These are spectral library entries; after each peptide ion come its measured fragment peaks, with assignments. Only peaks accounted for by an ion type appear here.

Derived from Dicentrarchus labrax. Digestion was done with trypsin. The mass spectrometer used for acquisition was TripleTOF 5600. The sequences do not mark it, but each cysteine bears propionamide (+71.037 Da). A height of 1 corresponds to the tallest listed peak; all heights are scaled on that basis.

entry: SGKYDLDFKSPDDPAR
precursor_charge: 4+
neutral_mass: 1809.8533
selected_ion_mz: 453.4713
peaks:
- [120.082, 0.05, "immonium F"]
- [172.111, 0.09, "y3^2"]
- [186.126, 0.12, "int. GK"]
- [273.156, 0.09, "b3"]
- [343.210, 1.00, "y3"]
- [390.186, 0.14, "b7^2"]
- [436.217, 0.12, "b4"]
- [458.240, 0.19, "y4"]
- [516.766, 0.09, "y9^2"]
- [551.248, 0.62, "b5"]
- [575.278, 0.02, "y15^3"]
- [636.342, 0.28, "a6"]
- [664.320, 0.14, "b6"]
- [670.314, 0.28, "y6"]
- [739.346, 0.08, "y7-18"]
- [769.863, 0.05, "y13^2"]
- [779.361, 0.14, "b7"]
- [885.434, 0.14, "y8"]
- [1147.531, 0.19, "y10"]
ID confidence: 99%

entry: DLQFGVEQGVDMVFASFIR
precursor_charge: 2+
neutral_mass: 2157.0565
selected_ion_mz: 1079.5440
peaks:
- [201.124, 0.20, "a2"]
- [229.117, 0.27, "b2"]
- [288.203, 0.07, "y2"]
- [357.180, 0.39, "b3"]
- [435.264, 0.14, "y3"]
- [505.287, 0.11, "y4-17"]
- [522.299, 0.14, "y4"]
- [544.233, 0.12, "b5-17"]
- [561.258, 0.24, "b5"]
- [593.341, 0.25, "y5"]
- [660.329, 0.14, "b6"]
- [740.412, 0.54, "y6"]
- [789.368, 0.16, "b7"]
- [839.483, 0.25, "y7"]
- [917.437, 0.07, "b8"]
- [970.520, 0.25, "y8"]
- [974.440, 0.10, "b9"]
- [1055.517, 0.11, "b10-18"]
- [1073.529, 0.25, "b10"]
- [1085.545, 0.58, "y9"]
- [1241.647, 0.78, "y11"]
- [1319.587, 0.07, "b12"]
- [1352.680, 0.23, "y12-17"]
- [1369.699, 0.30, "y12"]
- [1401.657, 0.05, "b13-17"]
- [1480.737, 0.18, "y13-18"]
- [1498.739, 1.00, "y13"]
ID confidence: 90%